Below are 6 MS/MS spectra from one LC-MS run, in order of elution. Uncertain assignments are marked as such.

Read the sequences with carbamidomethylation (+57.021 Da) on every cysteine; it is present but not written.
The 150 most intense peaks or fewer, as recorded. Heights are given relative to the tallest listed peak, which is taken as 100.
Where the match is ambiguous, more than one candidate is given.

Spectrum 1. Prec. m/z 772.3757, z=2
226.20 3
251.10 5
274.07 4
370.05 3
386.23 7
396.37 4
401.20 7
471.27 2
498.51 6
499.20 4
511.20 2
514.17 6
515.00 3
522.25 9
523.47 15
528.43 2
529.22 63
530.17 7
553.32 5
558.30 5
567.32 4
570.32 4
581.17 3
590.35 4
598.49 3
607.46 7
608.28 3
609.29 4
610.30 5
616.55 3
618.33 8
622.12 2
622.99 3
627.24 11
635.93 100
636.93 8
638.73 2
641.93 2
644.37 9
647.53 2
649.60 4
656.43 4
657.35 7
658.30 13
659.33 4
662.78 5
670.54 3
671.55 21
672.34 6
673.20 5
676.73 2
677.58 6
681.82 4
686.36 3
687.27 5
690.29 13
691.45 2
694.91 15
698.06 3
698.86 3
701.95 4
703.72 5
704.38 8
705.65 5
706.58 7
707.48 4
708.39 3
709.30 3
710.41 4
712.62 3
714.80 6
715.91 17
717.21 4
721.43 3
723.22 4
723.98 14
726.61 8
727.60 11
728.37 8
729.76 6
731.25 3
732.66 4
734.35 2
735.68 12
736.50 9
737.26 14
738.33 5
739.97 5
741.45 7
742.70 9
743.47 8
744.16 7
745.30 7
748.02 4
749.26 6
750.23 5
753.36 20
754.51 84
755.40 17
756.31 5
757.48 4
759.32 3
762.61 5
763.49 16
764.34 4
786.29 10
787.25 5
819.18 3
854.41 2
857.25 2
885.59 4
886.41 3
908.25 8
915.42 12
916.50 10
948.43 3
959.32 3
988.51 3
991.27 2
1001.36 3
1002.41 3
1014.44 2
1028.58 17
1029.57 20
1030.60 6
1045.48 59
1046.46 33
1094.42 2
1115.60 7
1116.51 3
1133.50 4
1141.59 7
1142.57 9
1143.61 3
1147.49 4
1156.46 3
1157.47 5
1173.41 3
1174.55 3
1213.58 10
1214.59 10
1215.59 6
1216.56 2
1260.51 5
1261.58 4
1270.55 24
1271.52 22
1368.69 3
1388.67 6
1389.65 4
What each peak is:
- y4, 553.32
- y5 +H, 690.29
- y7 +EE, 948.43
- y8 +P, 1045.48
- y8++, 523.47
- y10 +PQ, 1270.55
- y10++, 635.93
- y11++ +C, 715.91
- b2 +IC, 274.07
- b4 +PQ, 499.20
- b7 +PEE, 854.41
- b9 +HR, 1147.49
- b10 +I, 1260.51
- b11 +Q, 1388.67
- b11++, 694.91
- a4, 471.27
- precursor-H2O++, 763.49
- y5 M+1, 691.45
- y8 M+1, 1046.46
- b10 M+1, 1261.58
- y10 M+1, 1271.52
- b11 M+1, 1389.65
Top candidate: ICPQPEEHRIQH
ID confidence: near certain
Competing matches: none
Elemental formula: C65H102N22O20S; Matched intensity: 29%; Protein: Alpha-2-macroglobulin (A2M, Q7SIH1); Location: 690-701; Residues whose order the peaks leave open: P3-Q4

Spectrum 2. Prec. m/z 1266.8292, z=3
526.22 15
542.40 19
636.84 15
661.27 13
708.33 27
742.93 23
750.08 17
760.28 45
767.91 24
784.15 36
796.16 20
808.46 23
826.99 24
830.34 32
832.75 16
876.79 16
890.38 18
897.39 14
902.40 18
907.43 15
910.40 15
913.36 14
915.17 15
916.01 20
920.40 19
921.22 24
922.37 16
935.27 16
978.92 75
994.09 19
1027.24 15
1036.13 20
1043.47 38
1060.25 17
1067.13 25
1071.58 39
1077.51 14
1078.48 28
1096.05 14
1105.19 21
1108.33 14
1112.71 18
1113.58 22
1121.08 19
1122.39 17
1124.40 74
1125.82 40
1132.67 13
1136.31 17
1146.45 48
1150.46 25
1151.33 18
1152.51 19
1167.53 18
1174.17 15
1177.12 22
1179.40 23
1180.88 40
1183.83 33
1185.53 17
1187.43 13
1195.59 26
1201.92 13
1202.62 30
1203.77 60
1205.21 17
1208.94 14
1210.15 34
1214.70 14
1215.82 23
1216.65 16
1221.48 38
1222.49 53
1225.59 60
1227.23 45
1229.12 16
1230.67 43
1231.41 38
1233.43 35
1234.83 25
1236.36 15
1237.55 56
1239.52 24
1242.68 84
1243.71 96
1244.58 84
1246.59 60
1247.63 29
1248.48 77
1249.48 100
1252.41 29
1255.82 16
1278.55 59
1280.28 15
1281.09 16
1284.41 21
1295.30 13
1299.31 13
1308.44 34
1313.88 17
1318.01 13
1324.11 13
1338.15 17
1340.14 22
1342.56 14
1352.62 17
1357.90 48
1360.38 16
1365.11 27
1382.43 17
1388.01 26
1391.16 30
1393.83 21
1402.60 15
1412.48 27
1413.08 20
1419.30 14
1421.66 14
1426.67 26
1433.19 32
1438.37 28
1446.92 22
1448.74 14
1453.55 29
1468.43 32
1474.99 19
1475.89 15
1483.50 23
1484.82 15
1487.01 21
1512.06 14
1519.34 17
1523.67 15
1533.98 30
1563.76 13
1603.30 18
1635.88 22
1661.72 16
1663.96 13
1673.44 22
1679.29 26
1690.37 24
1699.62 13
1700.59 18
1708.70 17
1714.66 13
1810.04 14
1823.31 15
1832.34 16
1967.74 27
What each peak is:
- y6, 708.33
- y8 +PD, 920.40
- y11 +PTC, 1278.55
- y16++, 978.92
- y17++ +E, 1043.47
- y20++ or b20++, 1180.88
Top candidate: CVCGQCQCTEPGAFGETCEKCPTCPDACSSKR isolated at M+1
ID confidence: very likely
Competing matches: none
Elemental formula: C146H233N47O56S8; Matched intensity: 7%; Protein: Integrin beta-5 (Itgb5, O70309); Location: 608-639; Residues whose order the peaks leave open: C1-G15, T17-C21, P22-C24, P25-D26, A27-R32

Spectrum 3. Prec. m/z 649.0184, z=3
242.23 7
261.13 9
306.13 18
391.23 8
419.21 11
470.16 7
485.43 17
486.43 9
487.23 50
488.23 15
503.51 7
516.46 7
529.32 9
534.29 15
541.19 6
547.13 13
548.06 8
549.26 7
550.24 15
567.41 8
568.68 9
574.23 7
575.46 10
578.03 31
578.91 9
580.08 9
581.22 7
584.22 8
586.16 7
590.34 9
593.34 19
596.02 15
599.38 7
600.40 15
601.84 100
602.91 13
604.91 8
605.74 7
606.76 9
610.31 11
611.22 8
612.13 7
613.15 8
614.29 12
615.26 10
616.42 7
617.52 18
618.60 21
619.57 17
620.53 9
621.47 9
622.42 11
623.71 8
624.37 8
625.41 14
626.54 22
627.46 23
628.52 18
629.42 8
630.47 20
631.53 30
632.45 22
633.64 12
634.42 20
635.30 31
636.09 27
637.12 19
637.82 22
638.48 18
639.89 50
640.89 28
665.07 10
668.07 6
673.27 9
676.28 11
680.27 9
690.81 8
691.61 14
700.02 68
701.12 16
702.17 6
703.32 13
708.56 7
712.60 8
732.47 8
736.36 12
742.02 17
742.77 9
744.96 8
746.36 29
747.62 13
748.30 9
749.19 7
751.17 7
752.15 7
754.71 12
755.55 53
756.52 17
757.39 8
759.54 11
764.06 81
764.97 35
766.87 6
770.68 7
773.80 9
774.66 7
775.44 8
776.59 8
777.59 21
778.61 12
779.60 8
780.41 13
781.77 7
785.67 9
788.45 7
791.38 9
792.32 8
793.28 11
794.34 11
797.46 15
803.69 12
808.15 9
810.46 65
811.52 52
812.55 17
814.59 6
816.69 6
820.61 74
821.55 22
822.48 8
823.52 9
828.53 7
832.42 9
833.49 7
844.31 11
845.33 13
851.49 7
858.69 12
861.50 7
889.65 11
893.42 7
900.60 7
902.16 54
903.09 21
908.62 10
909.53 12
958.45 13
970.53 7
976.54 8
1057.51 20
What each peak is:
- y6, 759.54
- y8++ +PL, 485.43
- y10++ +GK, 578.03
- y11++ +N(deam), 635.30
- y12++ +E, 700.02
- y13++ +Q, 764.06
- y14++ +L, 820.61
- y15++ +Y, 902.16
- y15+++, 601.84
- b3 +AAY, 306.13
- b4 +L, 419.21
- b6 +QE, 676.28
- b7 +N(deam), 791.38
- b9 +GK, 976.54
Top candidate: AAYLQEN(deam)GKPLDEVLRK
ID confidence: very likely
Competing matches: none
Elemental formula: C86H141N23O28; Matched intensity: 23%; Protein: Annexin A1 (Anxa1, P10107); Location: 82-98; Residues whose order the peaks leave open: G8-K9, P10-L11, D12-K17

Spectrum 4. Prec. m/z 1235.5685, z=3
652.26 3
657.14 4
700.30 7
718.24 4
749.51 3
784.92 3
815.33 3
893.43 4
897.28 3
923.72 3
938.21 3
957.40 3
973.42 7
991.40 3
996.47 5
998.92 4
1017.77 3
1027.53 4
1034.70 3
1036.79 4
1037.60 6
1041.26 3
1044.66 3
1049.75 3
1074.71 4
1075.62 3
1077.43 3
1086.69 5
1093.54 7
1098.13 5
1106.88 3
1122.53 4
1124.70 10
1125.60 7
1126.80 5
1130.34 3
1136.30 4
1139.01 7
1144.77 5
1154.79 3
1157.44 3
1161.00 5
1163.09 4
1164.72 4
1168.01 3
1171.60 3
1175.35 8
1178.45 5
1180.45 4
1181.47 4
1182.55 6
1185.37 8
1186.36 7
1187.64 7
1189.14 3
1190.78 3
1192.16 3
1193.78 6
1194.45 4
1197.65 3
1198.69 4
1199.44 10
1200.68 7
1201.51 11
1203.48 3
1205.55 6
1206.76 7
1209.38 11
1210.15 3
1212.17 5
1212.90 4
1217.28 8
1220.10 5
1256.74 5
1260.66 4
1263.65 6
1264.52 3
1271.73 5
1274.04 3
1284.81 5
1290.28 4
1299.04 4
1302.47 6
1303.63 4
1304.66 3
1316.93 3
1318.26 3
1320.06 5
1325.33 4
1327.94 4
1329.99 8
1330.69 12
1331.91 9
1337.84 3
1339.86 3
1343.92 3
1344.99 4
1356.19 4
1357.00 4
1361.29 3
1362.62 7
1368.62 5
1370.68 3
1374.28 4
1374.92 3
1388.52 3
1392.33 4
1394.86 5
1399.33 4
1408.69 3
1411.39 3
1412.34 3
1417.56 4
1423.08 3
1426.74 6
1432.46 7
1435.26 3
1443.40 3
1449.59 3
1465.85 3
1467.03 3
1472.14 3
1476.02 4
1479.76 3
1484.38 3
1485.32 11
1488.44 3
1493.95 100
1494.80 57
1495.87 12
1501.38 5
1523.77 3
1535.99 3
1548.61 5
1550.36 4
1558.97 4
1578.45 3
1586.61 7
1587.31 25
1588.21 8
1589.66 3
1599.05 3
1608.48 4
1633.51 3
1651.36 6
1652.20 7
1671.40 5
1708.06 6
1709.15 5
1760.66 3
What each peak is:
- y4, 652.26
- y8, 1124.70
- y26++, 1493.95
- b6, 718.24
- b13, 1417.56
- y23++ or b25-H2O++, 1329.99
- y8 M+1, 1125.60
Top candidate: CELEGEPTEGSDLTLQCESASGTKPIVYYWQR isolated at M+1
ID confidence: likely
Competing matches: CELEGEPTEGSDLTLQCESASGTKPIVYYWQ(deam)R (long shot)
Protein: CXADR-like membrane protein (Clmp, Q8R373); Location: 136-167

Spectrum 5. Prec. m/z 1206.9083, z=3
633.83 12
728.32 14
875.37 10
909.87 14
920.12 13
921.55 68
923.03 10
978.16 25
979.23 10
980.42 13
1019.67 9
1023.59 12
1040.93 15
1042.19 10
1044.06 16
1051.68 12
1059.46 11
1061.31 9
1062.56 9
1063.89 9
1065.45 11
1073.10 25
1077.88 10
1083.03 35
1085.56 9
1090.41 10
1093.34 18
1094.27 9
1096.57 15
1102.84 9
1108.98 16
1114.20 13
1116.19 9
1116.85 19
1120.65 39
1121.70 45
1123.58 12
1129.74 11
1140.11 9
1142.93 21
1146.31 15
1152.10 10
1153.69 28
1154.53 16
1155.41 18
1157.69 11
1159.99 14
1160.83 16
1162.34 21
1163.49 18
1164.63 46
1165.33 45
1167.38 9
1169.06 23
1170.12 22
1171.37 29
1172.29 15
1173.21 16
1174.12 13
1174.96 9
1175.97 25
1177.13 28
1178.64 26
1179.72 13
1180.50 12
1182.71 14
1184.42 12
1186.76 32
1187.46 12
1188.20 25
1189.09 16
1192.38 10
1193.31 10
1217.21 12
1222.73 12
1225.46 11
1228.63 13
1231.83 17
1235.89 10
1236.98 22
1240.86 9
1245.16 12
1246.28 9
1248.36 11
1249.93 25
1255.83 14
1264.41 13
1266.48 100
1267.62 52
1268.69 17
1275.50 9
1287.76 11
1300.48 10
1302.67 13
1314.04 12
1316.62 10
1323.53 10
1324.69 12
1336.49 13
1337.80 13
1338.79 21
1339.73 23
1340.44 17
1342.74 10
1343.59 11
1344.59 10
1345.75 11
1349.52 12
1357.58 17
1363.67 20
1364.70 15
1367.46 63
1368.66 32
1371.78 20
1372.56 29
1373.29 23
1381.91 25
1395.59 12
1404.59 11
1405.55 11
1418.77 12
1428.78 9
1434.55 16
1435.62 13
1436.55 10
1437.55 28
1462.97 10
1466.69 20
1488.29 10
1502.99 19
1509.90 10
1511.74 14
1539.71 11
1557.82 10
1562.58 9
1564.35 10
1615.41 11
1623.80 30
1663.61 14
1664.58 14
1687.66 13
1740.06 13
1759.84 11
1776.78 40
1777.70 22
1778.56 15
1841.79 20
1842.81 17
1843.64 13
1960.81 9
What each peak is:
- y6, 728.32
- y11, 1266.48
- y12 +T, 1367.46
- y13 +V, 1466.69
- y16 +PYD, 1841.79
- y16++, 921.55
- y17++ +L, 978.16
- y18++ +K, 1042.19
- y19++ +S, 1085.56
- y20++ +A, 1120.65
- b7, 875.37
- b9 +SQ, 1090.41
- b11 +TG, 1248.36
- b15, 1663.61
- b16 +L, 1776.78
- y11 M+1, 1267.62
- b15 M+1, 1664.58
- b16 M+1, 1777.70
- y16 M+1, 1842.81
Top candidate: SWVNQMESQTGEASKLPYDVTPEQALSHEEVK isolated at M+1
ID confidence: toss-up
Competing matches: SWVNQMESQ(deam)TGEASKLPYDVTPEQALSHEEVK (long shot)
Deamidation and a 13C precursor both add about 1 Da.

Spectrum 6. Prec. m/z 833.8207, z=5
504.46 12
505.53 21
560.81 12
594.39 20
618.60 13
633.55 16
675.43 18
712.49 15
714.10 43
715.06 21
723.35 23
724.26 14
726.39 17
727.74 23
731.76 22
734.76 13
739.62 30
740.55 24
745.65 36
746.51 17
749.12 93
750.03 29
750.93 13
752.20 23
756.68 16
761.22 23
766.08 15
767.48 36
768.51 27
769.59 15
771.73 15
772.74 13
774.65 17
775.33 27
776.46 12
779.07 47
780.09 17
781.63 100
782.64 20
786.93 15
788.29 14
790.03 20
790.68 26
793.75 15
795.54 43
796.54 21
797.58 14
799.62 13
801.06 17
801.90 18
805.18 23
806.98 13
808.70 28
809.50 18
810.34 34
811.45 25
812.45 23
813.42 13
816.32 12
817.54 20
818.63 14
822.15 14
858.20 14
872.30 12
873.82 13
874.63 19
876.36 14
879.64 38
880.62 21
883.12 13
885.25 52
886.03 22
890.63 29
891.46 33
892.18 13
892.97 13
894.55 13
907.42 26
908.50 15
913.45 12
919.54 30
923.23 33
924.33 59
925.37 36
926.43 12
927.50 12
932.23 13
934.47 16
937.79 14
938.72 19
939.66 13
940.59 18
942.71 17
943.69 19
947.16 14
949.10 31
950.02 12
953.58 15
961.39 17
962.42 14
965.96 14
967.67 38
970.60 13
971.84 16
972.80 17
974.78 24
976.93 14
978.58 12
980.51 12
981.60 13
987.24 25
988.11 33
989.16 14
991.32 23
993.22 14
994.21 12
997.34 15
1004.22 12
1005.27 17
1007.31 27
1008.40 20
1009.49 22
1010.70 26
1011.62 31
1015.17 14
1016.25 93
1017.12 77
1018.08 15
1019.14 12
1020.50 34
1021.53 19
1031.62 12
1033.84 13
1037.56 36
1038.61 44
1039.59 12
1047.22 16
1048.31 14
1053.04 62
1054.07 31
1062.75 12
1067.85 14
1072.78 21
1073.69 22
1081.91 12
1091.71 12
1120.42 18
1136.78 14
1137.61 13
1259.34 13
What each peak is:
- y6, 795.54
- y7 +E, 924.33
- y8 +I, 1037.56
- y27+++, 1053.04
- b9, 1009.49
- y6 M+1, 796.54
- y7 M+1, 925.37
Top candidate: LLQQMLKPGSDPEEGDEALKYYANHTAQIEIVRHDR
ID confidence: toss-up
Competing matches: QNLLQAAGNVGQASGELLQQIGESDTDPHFQDVLMQLAK isolated at M+1 (long shot)
Different peptides fit this precursor.

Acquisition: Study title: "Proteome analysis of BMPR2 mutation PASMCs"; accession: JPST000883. The sample originates from Mus musculus. Sample details: material: pulmonary artery smooth muscle cells; genotype: BMPR2 mutant, PERK conditional knockout; treatment: hypoxia. The proteins had been digested by trypsin. Data acquired on Orbitrap Fusion ETD. Fragment m/z values are accurate only to about 0.5.